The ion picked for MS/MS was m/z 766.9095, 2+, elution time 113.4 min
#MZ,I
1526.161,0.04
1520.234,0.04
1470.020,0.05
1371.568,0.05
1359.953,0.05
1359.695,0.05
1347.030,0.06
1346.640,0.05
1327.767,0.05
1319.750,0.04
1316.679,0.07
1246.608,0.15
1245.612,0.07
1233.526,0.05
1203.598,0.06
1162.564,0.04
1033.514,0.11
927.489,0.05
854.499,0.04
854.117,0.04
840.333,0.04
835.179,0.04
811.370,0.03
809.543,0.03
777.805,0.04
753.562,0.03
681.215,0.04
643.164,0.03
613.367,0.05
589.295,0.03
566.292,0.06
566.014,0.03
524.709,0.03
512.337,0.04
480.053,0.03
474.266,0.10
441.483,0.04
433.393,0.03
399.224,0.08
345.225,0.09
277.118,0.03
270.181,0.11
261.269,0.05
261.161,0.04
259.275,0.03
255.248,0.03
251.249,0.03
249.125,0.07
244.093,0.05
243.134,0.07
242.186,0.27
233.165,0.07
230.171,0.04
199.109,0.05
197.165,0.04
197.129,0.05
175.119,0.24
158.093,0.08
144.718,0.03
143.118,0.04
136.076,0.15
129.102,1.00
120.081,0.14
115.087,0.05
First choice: [+57.0215]-VLEFLERDEGIR (confidence 75%)
Annotation: 120.081 [immonium F] | 129.102 [a1] | 158.093 [y1-17] | 175.119 [y1] | 233.165 [internal FL-28] | 242.186 [a2] | 243.134 [internal LE] | 249.125 [internal EF-28] | 261.161 [internal FL] | 270.181 [b2] | 277.118 [internal EF] | 345.225 [y3] | 399.224 [b3] | 474.266 [y4] | 589.295 [y5] | 927.489 [b7-17] | 1245.612 [b10] | 1246.608 [y10-17] | 1359.695 [y11-17]

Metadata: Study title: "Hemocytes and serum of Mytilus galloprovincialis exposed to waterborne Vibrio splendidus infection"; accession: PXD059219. The sample originates from Mytilus galloprovincialis. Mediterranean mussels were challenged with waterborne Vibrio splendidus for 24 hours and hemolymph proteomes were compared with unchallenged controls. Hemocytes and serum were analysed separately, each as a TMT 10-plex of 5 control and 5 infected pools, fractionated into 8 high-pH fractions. Conditions of this sample: run type: fraction series; material: hemocytes; tmt mix: 5 control and 5 Vibrio splendidus infected pools; fraction: high pH fraction 2. Proteolytic enzyme: trypsin. Analysis was carried out on LTQ Orbitrap Elite.